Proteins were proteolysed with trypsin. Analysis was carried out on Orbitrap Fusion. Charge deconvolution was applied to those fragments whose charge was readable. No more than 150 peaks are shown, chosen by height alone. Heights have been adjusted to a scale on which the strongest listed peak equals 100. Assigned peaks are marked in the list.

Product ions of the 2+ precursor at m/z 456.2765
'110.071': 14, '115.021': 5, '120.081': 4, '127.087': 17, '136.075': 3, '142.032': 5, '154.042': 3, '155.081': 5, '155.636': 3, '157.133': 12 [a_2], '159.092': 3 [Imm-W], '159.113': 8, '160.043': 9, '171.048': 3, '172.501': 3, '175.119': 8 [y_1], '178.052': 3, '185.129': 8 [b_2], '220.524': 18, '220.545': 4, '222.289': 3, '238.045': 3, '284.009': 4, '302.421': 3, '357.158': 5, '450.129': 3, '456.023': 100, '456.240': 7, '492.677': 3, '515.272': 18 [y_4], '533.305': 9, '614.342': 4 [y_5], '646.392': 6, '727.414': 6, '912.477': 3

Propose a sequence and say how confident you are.
ALIVPGWR
Est. probability: 98%

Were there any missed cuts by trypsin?
It has none.